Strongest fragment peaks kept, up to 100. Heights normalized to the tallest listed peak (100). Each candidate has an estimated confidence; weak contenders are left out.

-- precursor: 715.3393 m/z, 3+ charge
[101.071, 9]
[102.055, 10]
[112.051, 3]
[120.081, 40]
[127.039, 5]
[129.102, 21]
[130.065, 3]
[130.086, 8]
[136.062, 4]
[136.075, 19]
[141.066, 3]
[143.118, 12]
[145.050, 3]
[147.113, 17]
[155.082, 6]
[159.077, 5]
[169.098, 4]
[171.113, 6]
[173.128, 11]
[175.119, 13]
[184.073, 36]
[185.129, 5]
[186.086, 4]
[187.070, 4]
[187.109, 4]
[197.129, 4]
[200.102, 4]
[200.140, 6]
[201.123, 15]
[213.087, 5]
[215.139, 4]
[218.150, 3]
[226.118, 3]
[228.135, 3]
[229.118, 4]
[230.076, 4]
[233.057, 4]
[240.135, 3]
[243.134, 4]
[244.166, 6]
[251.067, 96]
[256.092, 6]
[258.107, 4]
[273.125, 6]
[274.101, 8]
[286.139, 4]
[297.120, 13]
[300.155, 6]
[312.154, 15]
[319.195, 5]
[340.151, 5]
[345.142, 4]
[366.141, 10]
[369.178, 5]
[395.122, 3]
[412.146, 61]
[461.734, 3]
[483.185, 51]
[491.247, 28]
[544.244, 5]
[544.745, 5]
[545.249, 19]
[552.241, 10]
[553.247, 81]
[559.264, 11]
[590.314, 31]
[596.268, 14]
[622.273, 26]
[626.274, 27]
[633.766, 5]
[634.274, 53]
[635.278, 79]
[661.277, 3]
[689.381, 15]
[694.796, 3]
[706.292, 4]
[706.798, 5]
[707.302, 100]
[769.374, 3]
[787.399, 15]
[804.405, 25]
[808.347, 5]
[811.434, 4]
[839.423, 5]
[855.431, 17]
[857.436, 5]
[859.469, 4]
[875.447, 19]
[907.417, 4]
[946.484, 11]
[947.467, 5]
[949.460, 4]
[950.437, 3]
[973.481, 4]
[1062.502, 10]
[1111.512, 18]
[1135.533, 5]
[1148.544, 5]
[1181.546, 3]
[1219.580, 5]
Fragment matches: y1 +K at 147.113, y2 +A at 218.150, y3 +T at 319.195, y5 +GD at 491.247, y6 +V at 590.314, y7 +V at 689.381, y8 +D at 804.405, y9 +A at 875.447, y10 +A at 946.484, y12 +SD at 1148.544, y13 +A at 1219.580, b3 +(pyro)-QAN at 297.120, b4 +D at 412.146, b5 +A at 483.185, b6 +L at 596.268, y1-H2O at 129.102, y1-NH3 at 130.086, y2-H2O at 200.140, y2-NH3 at 201.123, y9-H2O at 857.436, b4-NH3 at 395.122, b7-H2O at 707.302, b8-H2O at 808.347, b9-H2O at 907.417, a2 at 155.082, int ASD-H2O at 256.092, int DAA at 258.107, int ASD at 274.101, int ADV at 286.139, int DAL at 300.155, int ASDA at 345.142, immonium Q at 101.071, immonium E at 102.055
Match: (pyro)-QANDALETVASDAADVVGDTAK, 99%
Chemical formula: C88H142N24O38; Precursor mass error: +2.0 ppm; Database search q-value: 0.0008; Taxon: Chlorella vulgaris; Measured neutral mass: 2142.996 Da; Order taken from the database: Q1-N3, E7-V9, S11-D12, G18-D19

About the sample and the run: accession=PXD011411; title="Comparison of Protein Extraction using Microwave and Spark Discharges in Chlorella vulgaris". This sample is of Chlorella vulgaris origin. The sample: material: whole cells; treatment: spark discharge; extract: pellet; time: directly processed. Protein digestion was performed with trypsin. The instrument was Q Exactive, and the fragmentation method was HCD.